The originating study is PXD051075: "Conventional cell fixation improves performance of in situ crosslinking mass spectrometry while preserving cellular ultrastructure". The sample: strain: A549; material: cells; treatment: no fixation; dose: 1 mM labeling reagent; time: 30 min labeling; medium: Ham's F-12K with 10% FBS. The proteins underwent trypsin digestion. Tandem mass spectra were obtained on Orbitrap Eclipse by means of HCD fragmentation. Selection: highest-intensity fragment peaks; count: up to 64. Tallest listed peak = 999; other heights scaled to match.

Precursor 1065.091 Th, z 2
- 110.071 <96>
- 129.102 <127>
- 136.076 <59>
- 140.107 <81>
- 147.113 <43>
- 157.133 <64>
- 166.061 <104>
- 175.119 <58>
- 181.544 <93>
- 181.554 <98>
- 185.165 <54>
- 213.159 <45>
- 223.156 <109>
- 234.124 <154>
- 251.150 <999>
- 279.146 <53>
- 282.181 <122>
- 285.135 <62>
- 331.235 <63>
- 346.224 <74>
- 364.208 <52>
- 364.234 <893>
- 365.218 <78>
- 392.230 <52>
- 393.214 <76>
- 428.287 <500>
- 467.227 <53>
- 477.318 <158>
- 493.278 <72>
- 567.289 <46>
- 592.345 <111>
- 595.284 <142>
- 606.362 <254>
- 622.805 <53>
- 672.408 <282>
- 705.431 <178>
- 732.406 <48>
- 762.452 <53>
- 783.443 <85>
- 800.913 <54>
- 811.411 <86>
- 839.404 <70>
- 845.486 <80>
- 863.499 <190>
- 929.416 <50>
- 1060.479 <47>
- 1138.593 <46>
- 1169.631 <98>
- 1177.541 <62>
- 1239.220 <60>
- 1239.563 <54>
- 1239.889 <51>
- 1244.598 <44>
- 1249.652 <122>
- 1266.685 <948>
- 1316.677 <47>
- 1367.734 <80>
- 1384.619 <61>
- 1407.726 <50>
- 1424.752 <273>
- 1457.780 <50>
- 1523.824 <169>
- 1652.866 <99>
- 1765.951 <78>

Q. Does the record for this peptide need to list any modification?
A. Yes, this peptide carries propionylation on K18.

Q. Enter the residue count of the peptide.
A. 19 residues in total.

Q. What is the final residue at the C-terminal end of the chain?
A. K, that is, lysine.

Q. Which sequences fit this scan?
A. LHIIEVGTPPTGNQPFPK(+56.03)K
Estimated probability: 0.90

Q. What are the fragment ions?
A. immonium H 110.071, y1-H2O 129.102, y1 147.113, a2 223.156, b2 251.150, internal PK(+56.03) 282.181, y2 331.235, b3-H2O 346.224, b3 364.234, y3 428.287, internal PPTGN 467.227, b4 477.318, internal HIIE 493.278, internal PPTGNQ 595.284, b5 606.362, y5 672.408, b6 705.431, b7 762.452, y6-NH3 783.443, b8-H2O 845.486, b8 863.499, y10 1169.631, y11-NH3 1249.652, y11 1266.685, y12 1367.734, y13-NH3 1407.726, y13 1424.752, b14 1457.780, y14 1523.824, y15 1652.866, y16 1765.951